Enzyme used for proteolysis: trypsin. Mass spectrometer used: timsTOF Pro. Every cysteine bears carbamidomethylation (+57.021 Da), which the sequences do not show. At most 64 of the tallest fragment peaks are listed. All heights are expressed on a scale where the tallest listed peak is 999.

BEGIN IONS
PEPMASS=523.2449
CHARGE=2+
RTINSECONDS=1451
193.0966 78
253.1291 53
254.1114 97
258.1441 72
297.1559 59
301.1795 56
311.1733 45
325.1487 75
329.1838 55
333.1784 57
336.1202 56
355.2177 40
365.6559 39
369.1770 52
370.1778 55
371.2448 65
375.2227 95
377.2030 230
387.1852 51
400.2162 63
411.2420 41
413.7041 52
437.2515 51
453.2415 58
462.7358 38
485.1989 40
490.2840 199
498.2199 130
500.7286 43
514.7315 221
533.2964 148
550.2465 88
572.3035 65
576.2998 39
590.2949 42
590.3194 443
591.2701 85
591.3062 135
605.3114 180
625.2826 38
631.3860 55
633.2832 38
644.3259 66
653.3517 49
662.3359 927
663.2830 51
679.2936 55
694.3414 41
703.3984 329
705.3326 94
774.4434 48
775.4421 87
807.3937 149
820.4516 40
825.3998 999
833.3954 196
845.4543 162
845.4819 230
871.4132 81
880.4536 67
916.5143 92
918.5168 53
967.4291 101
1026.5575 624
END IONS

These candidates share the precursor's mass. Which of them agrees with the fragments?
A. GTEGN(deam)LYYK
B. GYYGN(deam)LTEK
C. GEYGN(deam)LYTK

GYYGN(deam)LTEK, listed as B.

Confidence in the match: 0.99
Peaks accounted for:
a2	193.0966
y2-H2O	258.1441
internal YGN(deam)	336.1202
y3	377.2030
internal GN(deam)LT	387.1852
y4	490.2840
parent-NH3(2+)	514.7315
y5	605.3114
y6-H2O	644.3259
y6	662.3359
y7-H2O	807.3937
y7	825.3998